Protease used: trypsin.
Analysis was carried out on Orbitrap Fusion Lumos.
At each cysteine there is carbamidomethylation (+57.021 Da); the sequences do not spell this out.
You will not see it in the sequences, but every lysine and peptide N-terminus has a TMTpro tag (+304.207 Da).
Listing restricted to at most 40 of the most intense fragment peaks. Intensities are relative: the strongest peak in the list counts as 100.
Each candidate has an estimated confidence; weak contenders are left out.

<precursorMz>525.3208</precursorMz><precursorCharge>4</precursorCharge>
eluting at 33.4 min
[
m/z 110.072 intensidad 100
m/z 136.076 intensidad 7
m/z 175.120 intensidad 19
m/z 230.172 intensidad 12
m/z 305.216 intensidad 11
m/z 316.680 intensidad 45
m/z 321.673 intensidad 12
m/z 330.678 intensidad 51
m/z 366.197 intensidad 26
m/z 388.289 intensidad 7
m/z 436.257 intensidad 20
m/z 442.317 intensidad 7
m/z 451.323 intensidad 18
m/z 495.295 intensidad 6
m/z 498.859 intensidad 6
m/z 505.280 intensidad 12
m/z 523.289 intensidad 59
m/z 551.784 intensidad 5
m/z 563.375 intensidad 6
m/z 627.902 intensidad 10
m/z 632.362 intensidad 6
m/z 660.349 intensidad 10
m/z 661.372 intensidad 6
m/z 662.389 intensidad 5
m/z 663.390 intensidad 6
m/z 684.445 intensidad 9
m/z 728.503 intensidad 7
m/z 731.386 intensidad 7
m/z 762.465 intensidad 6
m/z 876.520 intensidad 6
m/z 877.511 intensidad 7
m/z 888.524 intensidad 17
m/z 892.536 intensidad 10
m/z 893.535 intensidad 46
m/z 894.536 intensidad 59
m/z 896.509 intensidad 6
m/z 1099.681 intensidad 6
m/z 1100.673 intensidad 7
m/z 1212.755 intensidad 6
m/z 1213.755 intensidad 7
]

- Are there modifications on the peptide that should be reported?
  No, there is none to report.

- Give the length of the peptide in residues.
  A total of 10 residues.

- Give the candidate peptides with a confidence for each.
  MSHALEEIKK (prob. 99%)

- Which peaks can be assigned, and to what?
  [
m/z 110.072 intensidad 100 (Imm-H)
m/z 136.076 intensidad 7 (unassigned)
m/z 175.120 intensidad 19 (unassigned)
m/z 230.172 intensidad 12 (unassigned)
m/z 305.216 intensidad 11 (tag ion)
m/z 316.680 intensidad 45 (unassigned)
m/z 321.673 intensidad 12 (b3-18(2+))
m/z 330.678 intensidad 51 (b3(2+))
m/z 366.197 intensidad 26 (b4(2+))
m/z 388.289 intensidad 7 (unassigned)
m/z 436.257 intensidad 20 (b1)
m/z 442.317 intensidad 7 (y2(2+))
m/z 451.323 intensidad 18 (y1)
m/z 495.295 intensidad 6 (a2)
m/z 498.859 intensidad 6 (y3(2+))
m/z 505.280 intensidad 12 (b2-18)
m/z 523.289 intensidad 59 (b2)
m/z 551.784 intensidad 5 (b7(2+))
m/z 563.375 intensidad 6 (y4(2+))
m/z 627.902 intensidad 10 (y5(2+))
m/z 632.362 intensidad 6 (unassigned)
m/z 660.349 intensidad 10 (b3)
m/z 661.372 intensidad 6 (unassigned)
m/z 662.389 intensidad 5 (unassigned)
m/z 663.390 intensidad 6 (unassigned)
m/z 684.445 intensidad 9 (y6(2+))
m/z 728.503 intensidad 7 (unassigned)
m/z 731.386 intensidad 7 (b4)
m/z 762.465 intensidad 6 (unassigned)
m/z 876.520 intensidad 6 (unassigned)
m/z 877.511 intensidad 7 (unassigned)
m/z 888.524 intensidad 17 (unassigned)
m/z 892.536 intensidad 10 (unassigned)
m/z 893.535 intensidad 46 (unassigned)
m/z 894.536 intensidad 59 (unassigned)
m/z 896.509 intensidad 6 (unassigned)
m/z 1099.681 intensidad 6 (unassigned)
m/z 1100.673 intensidad 7 (unassigned)
m/z 1212.755 intensidad 6 (unassigned)
m/z 1213.755 intensidad 7 (unassigned)
]